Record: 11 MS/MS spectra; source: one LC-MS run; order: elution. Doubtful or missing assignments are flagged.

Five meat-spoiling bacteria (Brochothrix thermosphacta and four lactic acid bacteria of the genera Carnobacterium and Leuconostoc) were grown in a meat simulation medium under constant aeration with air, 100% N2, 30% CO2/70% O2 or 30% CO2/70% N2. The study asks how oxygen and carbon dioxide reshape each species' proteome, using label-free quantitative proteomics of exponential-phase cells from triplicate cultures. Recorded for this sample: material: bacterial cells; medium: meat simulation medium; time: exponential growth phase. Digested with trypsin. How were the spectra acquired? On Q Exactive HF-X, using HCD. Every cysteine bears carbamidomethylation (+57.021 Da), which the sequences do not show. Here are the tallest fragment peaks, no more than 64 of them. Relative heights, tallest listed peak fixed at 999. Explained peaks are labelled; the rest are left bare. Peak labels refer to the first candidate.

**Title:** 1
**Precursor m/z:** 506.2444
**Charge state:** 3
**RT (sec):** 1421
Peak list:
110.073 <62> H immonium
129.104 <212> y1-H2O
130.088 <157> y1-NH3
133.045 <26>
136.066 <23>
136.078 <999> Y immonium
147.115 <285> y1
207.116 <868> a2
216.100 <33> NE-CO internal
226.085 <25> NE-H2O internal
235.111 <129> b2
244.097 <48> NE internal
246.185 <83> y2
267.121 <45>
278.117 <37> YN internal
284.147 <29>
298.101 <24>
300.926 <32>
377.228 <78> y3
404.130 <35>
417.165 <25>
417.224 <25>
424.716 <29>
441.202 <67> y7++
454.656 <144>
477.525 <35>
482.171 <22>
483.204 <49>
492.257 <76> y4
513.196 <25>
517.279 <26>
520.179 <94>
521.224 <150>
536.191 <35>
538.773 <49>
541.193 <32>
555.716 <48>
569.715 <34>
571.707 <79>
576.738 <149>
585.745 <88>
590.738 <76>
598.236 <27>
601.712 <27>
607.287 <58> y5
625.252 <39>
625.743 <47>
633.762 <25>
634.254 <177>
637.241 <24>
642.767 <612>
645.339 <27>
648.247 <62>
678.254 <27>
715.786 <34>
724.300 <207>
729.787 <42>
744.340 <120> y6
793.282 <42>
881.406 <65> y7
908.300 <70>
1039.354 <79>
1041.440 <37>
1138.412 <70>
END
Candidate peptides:
1. AYNERHHDDMVK at M+2 (probable)

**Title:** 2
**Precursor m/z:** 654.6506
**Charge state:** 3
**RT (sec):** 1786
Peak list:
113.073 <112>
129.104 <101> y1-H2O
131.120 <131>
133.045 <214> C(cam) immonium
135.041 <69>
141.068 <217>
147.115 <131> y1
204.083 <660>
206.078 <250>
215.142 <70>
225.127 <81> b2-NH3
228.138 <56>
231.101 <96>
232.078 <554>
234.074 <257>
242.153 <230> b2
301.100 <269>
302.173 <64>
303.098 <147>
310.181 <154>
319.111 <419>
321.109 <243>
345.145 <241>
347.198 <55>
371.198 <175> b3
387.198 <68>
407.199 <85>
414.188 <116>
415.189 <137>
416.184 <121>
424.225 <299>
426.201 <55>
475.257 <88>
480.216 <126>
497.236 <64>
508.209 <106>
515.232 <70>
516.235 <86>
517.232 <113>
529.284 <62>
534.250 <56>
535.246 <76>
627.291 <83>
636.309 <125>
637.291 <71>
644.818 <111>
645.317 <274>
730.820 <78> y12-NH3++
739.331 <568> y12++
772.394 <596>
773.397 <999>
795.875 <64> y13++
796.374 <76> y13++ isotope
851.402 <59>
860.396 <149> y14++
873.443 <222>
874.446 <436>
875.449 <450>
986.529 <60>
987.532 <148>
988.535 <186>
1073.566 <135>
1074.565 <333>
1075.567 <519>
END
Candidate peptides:
1. LQEIPSCETNREDNQK at M+1 (likely)

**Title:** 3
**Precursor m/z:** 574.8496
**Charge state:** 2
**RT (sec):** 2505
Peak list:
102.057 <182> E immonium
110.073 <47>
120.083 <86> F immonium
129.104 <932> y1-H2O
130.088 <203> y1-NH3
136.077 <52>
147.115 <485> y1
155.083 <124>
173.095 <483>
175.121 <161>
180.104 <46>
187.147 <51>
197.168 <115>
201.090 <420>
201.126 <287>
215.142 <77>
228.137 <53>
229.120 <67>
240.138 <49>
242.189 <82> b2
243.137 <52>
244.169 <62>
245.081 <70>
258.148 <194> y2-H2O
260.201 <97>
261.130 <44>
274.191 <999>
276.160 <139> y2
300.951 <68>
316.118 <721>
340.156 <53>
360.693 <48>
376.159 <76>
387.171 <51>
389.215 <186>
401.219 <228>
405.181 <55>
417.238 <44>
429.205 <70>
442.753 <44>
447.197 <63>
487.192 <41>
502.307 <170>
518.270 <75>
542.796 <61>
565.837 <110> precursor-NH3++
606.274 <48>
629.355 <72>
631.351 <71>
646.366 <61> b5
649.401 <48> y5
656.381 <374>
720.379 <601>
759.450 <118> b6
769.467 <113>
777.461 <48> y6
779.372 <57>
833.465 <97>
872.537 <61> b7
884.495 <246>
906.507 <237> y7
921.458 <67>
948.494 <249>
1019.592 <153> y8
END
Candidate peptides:
1. KIEQFLIEK at M+1 (confident)

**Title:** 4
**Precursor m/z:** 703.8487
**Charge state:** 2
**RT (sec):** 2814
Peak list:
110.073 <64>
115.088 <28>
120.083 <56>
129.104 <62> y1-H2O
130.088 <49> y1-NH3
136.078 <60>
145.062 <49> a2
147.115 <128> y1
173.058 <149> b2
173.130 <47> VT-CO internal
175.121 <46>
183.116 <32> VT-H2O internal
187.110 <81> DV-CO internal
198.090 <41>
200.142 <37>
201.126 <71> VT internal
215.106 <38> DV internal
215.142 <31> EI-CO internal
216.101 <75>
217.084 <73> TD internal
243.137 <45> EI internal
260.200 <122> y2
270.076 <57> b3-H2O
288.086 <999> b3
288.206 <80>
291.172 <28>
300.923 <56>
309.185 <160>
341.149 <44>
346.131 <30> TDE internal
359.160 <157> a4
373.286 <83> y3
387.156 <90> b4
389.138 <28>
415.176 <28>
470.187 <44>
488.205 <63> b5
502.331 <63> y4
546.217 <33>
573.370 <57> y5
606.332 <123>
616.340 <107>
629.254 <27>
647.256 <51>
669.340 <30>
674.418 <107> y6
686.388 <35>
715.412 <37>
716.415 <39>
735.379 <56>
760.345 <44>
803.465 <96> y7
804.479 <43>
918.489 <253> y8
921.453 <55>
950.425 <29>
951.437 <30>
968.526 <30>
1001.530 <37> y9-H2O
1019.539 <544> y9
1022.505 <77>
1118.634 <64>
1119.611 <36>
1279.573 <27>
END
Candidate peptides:
1. DGDVTDETAEILK at M+1 (confident)

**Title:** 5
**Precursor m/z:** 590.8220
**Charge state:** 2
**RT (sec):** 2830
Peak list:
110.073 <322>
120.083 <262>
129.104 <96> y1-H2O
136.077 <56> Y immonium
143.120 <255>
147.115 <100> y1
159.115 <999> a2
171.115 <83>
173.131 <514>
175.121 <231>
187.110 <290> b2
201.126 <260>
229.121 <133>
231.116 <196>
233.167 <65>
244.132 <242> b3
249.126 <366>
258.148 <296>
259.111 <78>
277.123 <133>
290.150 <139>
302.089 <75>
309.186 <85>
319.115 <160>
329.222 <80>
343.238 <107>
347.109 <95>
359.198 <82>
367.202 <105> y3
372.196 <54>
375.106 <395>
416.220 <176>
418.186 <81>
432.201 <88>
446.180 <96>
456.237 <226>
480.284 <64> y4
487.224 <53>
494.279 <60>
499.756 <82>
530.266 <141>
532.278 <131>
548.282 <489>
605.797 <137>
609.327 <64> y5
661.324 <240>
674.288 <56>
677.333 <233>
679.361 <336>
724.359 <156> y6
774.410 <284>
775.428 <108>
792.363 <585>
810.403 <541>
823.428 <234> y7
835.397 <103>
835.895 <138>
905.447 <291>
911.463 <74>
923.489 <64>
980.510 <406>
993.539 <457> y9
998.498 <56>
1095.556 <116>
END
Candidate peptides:
1. SVGLVDEIGYK at M+1 (probable)

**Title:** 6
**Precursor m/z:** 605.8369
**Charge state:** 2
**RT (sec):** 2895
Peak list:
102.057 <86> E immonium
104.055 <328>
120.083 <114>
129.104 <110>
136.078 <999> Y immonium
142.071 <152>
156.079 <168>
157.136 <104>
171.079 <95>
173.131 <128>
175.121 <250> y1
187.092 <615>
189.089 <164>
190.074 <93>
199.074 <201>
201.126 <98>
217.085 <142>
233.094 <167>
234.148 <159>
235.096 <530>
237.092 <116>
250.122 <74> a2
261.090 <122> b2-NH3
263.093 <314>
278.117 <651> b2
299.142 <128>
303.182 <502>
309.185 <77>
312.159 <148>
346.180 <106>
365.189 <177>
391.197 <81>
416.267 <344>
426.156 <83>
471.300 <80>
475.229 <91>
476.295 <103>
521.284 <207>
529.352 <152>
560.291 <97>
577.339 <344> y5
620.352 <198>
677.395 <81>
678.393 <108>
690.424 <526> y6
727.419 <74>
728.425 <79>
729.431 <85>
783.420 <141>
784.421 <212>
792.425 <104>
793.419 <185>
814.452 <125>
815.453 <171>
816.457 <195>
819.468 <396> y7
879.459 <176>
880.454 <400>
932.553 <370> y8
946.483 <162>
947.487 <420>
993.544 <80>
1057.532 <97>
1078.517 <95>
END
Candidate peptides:
1. YNLELTTSIR at M+1 (confident)

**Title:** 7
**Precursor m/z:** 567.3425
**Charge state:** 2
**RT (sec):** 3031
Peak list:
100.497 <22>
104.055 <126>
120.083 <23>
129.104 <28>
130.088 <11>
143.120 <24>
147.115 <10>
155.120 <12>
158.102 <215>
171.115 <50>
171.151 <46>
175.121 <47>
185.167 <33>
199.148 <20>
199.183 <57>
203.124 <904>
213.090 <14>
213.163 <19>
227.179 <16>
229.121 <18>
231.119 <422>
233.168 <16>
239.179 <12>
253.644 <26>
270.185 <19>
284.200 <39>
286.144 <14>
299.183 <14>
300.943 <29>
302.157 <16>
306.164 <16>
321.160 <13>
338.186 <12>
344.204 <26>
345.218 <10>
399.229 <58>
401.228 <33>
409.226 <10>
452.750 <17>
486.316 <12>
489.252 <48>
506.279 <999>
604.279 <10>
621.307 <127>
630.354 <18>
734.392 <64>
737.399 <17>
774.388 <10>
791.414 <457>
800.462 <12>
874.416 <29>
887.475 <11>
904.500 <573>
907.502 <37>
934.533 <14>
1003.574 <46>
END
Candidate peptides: no confident match

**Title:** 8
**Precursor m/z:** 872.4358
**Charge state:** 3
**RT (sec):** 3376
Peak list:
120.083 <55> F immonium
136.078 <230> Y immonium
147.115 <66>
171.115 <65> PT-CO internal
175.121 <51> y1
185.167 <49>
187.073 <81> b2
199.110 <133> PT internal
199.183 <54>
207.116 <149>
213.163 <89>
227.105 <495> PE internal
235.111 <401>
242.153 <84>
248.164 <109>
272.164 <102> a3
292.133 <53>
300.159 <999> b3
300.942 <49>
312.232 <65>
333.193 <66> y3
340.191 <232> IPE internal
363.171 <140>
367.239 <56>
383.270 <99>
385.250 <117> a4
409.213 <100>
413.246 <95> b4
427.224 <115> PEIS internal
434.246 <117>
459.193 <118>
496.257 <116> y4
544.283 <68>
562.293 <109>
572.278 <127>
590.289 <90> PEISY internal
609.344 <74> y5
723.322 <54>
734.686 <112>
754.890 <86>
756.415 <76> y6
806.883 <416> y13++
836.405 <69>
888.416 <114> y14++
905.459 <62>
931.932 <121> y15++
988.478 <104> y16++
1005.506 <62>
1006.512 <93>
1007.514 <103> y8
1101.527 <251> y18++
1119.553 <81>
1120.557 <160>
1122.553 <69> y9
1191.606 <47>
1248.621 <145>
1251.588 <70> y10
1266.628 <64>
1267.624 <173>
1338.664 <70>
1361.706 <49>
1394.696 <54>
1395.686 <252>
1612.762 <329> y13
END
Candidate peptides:
1. ADLIPEISYPTYEDNHFIYSAR at M+1 (confident)

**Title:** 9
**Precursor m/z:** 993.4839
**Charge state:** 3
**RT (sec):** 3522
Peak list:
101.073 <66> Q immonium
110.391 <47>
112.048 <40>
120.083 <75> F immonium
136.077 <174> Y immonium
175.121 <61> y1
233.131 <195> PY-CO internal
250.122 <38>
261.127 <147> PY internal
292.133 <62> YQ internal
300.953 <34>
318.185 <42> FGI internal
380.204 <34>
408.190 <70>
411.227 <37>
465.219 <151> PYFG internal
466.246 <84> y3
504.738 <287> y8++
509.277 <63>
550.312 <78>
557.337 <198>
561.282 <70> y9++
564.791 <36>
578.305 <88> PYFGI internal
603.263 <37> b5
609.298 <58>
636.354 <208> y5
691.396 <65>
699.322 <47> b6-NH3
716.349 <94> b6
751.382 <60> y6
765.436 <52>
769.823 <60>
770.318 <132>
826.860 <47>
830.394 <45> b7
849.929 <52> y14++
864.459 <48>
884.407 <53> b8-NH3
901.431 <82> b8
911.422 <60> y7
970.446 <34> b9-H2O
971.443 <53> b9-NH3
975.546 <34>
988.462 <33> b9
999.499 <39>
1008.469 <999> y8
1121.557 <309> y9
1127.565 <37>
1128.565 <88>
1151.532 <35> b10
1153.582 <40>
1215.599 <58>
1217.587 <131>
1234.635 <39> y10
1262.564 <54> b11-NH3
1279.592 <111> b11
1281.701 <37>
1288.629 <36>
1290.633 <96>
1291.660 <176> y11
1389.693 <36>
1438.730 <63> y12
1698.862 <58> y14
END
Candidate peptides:
1. TMQQNLNASYQPYFGILPCDGIYQR at M+1 (confident)

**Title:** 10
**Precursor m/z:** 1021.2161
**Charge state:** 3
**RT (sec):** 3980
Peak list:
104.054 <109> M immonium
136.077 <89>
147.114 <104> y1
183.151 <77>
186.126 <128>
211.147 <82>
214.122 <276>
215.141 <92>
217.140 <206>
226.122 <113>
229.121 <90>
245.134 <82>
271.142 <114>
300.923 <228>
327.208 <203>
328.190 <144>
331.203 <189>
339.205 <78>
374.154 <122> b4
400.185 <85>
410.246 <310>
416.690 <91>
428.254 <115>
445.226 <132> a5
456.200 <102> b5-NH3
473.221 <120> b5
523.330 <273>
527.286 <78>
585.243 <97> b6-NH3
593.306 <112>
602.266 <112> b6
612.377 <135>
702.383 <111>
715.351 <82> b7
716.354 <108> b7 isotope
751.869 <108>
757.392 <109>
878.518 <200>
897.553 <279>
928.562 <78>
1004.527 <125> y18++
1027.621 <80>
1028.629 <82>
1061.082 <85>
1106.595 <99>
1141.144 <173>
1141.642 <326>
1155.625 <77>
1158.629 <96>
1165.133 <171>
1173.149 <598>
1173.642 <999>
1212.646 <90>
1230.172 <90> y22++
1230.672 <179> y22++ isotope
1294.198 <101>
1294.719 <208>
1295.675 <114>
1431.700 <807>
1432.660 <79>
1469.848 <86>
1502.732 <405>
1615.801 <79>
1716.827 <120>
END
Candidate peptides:
1. MANGVEIPQLGLGVFLVKEEDELN(+0.98)M(+15.99)AVK at M+1 (possible)
2. MANGVEIPQLGLGVFLVKEEDELNM(+15.99)AVK at M+2 (unlikely)

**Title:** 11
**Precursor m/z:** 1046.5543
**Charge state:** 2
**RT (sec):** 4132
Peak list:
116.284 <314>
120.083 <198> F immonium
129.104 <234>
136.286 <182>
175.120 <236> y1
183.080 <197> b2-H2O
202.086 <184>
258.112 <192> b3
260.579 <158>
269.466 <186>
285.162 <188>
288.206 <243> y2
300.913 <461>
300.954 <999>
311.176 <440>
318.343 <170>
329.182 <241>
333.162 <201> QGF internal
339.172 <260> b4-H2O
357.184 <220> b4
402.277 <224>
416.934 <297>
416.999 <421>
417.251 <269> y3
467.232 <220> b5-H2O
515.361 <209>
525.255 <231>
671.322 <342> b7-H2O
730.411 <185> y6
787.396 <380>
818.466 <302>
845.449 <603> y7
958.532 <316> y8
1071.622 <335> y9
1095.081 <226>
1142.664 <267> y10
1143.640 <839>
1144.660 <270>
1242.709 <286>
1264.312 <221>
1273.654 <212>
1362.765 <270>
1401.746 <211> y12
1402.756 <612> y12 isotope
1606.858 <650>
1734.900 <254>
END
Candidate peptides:
1. EAGVQGFCVALIDEALELR at M+2 (confident)